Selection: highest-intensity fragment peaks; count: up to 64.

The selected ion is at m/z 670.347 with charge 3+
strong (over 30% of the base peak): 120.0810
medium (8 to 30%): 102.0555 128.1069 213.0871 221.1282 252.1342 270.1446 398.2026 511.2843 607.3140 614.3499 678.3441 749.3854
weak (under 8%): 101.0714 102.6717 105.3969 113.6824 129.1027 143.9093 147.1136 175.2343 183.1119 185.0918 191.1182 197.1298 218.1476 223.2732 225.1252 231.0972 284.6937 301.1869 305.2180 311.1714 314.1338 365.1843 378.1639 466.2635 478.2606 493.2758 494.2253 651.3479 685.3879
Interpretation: (+42.01)-INQIGTLTETFAAIEM(+15.99)AK
Conf.: probable, 85%
Alternative assignments: none found
Molecular formula: C88H145N21O30S; Calculated mass: 2008.0187 Da; Share of listed intensity explained: 77%; Bonds covered: 10 of 17; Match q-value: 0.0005; Taxon: Cupriavidus necator
Fragment matches: immonium Q at 101.0714, immonium E at 102.0555, immonium F at 120.0810, a1+ at 128.1069, y1-H2O+ at 129.1027, y1+ at 147.1136, internal TE-H2O at 213.0871, y2+ at 218.1476, internal TE at 231.0972, b2-H2O+ at 252.1342, b2+ at 270.1446, y3-CH4SO+ at 301.1869, y3+ at 365.1843, internal ETF at 378.1639, b3+ at 398.2026, b4-H2O+ at 493.2758, y4+ at 494.2253, b4+ at 511.2843, y5+ at 607.3140, y6-CH4SO+ at 614.3499, b6-H2O+ at 651.3479, y6+ at 678.3441, y7-CH4SO+ at 685.3879, y7+ at 749.3854

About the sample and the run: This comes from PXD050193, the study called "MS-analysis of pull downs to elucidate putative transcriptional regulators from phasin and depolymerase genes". Origin (species): Cupriavidus necator H16. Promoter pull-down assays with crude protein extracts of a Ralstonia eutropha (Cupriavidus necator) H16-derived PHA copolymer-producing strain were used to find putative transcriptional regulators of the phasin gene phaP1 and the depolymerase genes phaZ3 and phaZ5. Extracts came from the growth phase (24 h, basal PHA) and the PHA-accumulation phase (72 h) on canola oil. Sample details: strain: Re2058/pCB113 (derived from H16); material: promoter pull-down eluate from crude protein extract; medium: mineral salts medium with canola oil and urea; treatment: promoter DNA pull-down. The digesting enzyme was trypsin. The instrument used was Q Exactive HF. Charge deconvolution was applied to those fragments whose charge was readable.